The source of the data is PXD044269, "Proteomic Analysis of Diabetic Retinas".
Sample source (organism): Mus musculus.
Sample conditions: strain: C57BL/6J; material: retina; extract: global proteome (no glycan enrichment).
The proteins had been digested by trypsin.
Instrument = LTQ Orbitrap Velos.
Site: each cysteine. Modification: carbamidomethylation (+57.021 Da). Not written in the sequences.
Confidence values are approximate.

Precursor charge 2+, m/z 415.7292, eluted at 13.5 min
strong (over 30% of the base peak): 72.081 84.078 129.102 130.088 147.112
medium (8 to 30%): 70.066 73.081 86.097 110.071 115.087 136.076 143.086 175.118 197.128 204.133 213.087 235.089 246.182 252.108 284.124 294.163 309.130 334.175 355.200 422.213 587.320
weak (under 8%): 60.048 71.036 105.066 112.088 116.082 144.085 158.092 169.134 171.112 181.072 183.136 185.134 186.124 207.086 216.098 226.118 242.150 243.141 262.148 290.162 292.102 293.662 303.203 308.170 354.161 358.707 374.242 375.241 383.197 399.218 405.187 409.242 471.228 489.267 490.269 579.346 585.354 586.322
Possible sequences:
1. NHGLYVK: 99%
Formula: C38H59N11O10; Calculated monoisotopic mass: 829.4446 Da; Precursor mass error: -1.0 ppm; Bonds covered: 6 of 6; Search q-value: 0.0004; Protein match: Neutral alpha-glucosidase AB (Ganab, Q8BHN3); Taxon: Mus musculus; Measured neutral mass: 829.444 Da; Stretches of unproven order: none
What each peak is: 72.081 = immonium V | 86.097 = immonium L/I | 110.071 = immonium H | 129.102 = y1-H2O | 130.088 = y1-NH3 | 136.076 = immonium Y | 147.112 = y1 | 246.182 = y2 | 252.108 = b2 | 292.102 = b3-NH3 | 308.170 = int HGL | 309.130 = b3 | 334.175 = int GLY | 358.707 = y6++ | 405.187 = b4-NH3 | 409.242 = y3 | 422.213 = b4 | 579.346 = y5